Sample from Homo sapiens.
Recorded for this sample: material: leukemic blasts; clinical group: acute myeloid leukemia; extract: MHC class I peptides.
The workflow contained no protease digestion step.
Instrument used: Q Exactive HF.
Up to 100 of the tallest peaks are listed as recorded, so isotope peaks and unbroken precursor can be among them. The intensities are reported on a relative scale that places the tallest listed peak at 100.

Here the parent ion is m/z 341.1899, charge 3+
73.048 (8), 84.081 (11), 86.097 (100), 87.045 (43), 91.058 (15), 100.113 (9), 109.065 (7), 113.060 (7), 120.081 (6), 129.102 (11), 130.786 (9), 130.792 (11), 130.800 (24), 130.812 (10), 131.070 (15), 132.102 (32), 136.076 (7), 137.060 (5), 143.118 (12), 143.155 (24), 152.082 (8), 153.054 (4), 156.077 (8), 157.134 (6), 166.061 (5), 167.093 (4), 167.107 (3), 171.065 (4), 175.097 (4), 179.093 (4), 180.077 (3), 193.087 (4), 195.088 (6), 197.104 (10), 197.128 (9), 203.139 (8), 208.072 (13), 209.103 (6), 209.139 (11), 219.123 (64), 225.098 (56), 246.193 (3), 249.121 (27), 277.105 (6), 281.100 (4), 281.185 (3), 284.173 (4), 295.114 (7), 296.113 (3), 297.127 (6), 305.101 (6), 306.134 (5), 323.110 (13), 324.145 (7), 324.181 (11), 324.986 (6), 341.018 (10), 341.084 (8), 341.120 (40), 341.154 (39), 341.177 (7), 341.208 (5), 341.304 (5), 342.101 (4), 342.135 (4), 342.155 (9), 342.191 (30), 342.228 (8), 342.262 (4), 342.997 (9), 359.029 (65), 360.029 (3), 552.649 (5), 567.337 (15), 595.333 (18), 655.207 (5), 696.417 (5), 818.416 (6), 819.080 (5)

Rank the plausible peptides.
SHTLRSHAL
Estimated probability: 98%

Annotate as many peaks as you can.
m/z 132.10: y1
m/z 203.14: y2
m/z 696.42: y6
m/z 225.10: b2
m/z 595.33: b5
m/z 197.10: a2
m/z 567.34: a5
m/z 86.10: imm. L/I

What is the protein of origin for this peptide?
DALR anticodon-binding domain-containing protein 3 (DALRD3, Q5D0E6), residues 188 to 196.

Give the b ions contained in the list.
b2 and b5.

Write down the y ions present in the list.
y1, y2 and y6.

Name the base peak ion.
The peak at m/z 86.097 belongs to imm. L/I, i.e. the immonium ion of leucine or isoleucine.